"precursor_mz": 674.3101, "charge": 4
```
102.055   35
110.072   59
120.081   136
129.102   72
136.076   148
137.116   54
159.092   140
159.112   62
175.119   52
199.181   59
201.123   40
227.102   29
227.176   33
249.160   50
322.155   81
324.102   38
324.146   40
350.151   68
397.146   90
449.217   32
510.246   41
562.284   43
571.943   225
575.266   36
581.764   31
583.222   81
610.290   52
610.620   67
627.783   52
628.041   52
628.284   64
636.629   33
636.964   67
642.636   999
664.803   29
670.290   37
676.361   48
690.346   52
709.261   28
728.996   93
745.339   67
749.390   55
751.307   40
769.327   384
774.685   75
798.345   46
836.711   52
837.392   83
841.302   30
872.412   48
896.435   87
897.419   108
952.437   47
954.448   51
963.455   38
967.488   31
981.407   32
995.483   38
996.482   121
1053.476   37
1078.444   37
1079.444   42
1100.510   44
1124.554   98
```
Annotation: imm. E at 102.055, imm. H at 110.072, imm. Y at 136.076, imm. W at 159.092, a2 at 159.112, y1 at 175.119, internal YC[+57.0215] at 324.102, internal WH at 324.146, internal HGSD at 397.146, b4 at 510.246, y13^3+ at 571.943, y14^3+ at 610.290, y14^3+ isotope at 610.620, y20^4+ at 627.783, y15^3+ at 642.636, y18^3+ at 728.996, b7 at 769.327, y19^3+ at 774.685, y20^3+ at 836.711, y15-H2O^2+ at 954.448, y15^2+ at 963.455, b9 at 981.407
Putative peptide: SVWHGSDPN[+0.9840]GRRLTESYC[+57.0215]ETWR
Est. probability: 0.90
Molecular formula: C115H168N36O38S
Intensity explained: 55%
Protein match: Collagen alpha-1(XVIII) chain (COL18A1, P39060)
Species: Homo sapiens
Order not fixed by the main ion series: S1-V2, G5-D7, G10-W21

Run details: In terms of species, the sample is from Homo sapiens. Conditions of this sample: material: FFPE prostate tissue; extract: whole cell protein extract; method: super-SILAC spike-in, SAX fractionation, Q Exactive. Proteins were cut into peptides with trypsin. The fragments were produced by HCD.